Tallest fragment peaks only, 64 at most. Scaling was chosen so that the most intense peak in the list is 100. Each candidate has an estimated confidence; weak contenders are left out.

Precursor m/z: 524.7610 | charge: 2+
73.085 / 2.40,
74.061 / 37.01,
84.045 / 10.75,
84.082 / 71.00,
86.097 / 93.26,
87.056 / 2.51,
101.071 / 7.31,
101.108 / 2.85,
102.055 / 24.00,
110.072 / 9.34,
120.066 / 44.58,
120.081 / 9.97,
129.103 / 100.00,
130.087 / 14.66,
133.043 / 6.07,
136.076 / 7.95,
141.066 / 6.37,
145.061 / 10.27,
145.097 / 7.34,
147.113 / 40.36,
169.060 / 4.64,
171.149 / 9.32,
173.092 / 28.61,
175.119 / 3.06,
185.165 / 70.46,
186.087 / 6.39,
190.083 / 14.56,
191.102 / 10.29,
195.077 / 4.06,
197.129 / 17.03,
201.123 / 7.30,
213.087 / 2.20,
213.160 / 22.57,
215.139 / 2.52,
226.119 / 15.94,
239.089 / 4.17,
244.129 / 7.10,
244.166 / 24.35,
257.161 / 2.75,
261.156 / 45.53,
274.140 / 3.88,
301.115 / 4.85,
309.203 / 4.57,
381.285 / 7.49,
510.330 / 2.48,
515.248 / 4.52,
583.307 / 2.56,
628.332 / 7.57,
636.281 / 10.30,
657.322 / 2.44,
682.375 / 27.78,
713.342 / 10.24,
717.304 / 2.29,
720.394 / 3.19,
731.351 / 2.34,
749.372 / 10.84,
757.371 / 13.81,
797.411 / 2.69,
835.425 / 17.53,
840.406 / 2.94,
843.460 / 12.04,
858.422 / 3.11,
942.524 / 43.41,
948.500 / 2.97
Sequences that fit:
- KQEELETAT | 0.99
PTMs: none
Calculated mass: 1047.5084 Da
Precursor error: -0.9 ppm
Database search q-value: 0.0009
Neutral mass: 1047.507 Da
Peptide ends: one end was not made by the enzyme
Peak identities:
73.085 / 2.40 <unknown>,
74.061 / 37.01 <imm. T>,
84.045 / 10.75 <imm. E-H2O>,
84.082 / 71.00 <imm. K-NH3>,
86.097 / 93.26 <imm. L/I>,
87.056 / 2.51 <unknown>,
101.071 / 7.31 <imm. Q>,
101.108 / 2.85 <a1>,
102.055 / 24.00 <y1-H2O>,
110.072 / 9.34 <unknown>,
120.066 / 44.58 <y1>,
120.081 / 9.97 <unknown>,
129.103 / 100.00 <unknown>,
130.087 / 14.66 <unknown>,
133.043 / 6.07 <unknown>,
136.076 / 7.95 <unknown>,
141.066 / 6.37 <unknown>,
145.061 / 10.27 <unknown>,
145.097 / 7.34 <unknown>,
147.113 / 40.36 <unknown>,
169.060 / 4.64 <unknown>,
171.149 / 9.32 <unknown>,
173.092 / 28.61 <y2-H2O>,
175.119 / 3.06 <unknown>,
185.165 / 70.46 <unknown>,
186.087 / 6.39 <unknown>,
190.083 / 14.56 <unknown>,
191.102 / 10.29 <y2>,
195.077 / 4.06 <unknown>,
197.129 / 17.03 <unknown>,
201.123 / 7.30 <unknown>,
213.087 / 2.20 <unknown>,
213.160 / 22.57 <unknown>,
215.139 / 2.52 <unknown>,
226.119 / 15.94 <unknown>,
239.089 / 4.17 <unknown>,
244.129 / 7.10 <unknown>,
244.166 / 24.35 <unknown>,
257.161 / 2.75 <b2>,
261.156 / 45.53 <unknown>,
274.140 / 3.88 <y3-H2O>,
301.115 / 4.85 <unknown>,
309.203 / 4.57 <unknown>,
381.285 / 7.49 <unknown>,
510.330 / 2.48 <unknown>,
515.248 / 4.52 <b4>,
583.307 / 2.56 <unknown>,
628.332 / 7.57 <b5>,
636.281 / 10.30 <unknown>,
657.322 / 2.44 <unknown>,
682.375 / 27.78 <unknown>,
713.342 / 10.24 <unknown>,
717.304 / 2.29 <unknown>,
720.394 / 3.19 <unknown>,
731.351 / 2.34 <unknown>,
749.372 / 10.84 <unknown>,
757.371 / 13.81 <b6>,
797.411 / 2.69 <unknown>,
835.425 / 17.53 <unknown>,
840.406 / 2.94 <b7-H2O>,
843.460 / 12.04 <unknown>,
858.422 / 3.11 <b7>,
942.524 / 43.41 <unknown>,
948.500 / 2.97 <unknown>

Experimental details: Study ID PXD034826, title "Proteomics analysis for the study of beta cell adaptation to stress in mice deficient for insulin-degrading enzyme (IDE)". The specimen is from Mus musculus. The study asks how deficiency of insulin-degrading enzyme (IDE) affects protein homeostasis and the unfolded protein response in pancreatic beta cells. Islets from three IDE knockout and three wild-type non-obese diabetic (NOD) mice were compared by label-free proteomics, each sample injected three times. Sample details: strain: NOD; material: pancreatic islets. The enzyme used for digestion was trypsin. The data come from timsTOF. Peaks come from MaxQuant's processed lists, in which most multiply charged fragments are given as 1+.